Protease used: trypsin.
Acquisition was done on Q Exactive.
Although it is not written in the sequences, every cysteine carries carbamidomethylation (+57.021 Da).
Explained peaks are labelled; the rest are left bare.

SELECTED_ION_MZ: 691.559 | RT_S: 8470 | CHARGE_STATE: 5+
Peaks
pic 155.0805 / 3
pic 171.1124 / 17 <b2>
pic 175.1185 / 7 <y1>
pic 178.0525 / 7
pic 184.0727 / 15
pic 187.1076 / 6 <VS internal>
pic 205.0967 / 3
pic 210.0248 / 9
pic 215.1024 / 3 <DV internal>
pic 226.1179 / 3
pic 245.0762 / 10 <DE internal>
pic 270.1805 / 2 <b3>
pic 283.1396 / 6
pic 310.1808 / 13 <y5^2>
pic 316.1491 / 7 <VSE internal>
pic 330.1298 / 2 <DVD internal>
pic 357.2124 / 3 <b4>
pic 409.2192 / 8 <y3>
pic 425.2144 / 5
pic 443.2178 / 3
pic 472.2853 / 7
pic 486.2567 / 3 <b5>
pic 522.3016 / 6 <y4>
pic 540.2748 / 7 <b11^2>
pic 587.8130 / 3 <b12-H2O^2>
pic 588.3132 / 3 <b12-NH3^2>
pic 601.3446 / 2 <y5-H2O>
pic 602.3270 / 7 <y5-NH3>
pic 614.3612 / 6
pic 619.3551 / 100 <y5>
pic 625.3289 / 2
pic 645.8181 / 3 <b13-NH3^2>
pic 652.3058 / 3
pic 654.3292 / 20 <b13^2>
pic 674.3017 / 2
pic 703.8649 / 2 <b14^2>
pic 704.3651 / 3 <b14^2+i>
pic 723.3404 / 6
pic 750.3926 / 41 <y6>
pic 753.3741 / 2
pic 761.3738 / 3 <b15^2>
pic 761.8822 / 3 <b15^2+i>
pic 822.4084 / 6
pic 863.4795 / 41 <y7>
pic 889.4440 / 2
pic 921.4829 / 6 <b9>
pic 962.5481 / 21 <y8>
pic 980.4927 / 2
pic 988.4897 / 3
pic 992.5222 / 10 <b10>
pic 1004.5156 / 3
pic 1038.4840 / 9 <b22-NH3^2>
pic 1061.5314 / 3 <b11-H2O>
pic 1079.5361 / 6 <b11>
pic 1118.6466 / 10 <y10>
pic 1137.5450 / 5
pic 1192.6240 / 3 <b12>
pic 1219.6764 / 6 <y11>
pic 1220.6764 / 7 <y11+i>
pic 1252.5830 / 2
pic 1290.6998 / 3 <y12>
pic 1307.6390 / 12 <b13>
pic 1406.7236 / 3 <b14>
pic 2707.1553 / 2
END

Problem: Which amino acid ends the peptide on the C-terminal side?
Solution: Arginine [R].

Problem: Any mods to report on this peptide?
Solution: Negative.

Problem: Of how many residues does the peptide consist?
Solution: 35 residues long.

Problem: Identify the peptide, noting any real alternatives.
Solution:
  VAVSEVAHQASLDVDEAGATAAAATGVVLMPLSFR [high]

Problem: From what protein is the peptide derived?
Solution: Thyroxine-binding globulin (LOC106580072, A0A1S3NL72), residues 369 to 403.

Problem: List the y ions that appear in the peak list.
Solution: y1, y3, y4, y5, y6, y7, y8, y10, y11 and y12.

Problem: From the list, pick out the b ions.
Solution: b2, b3, b4, b5, b9, b10, b11, b12, b13, b14 and b15.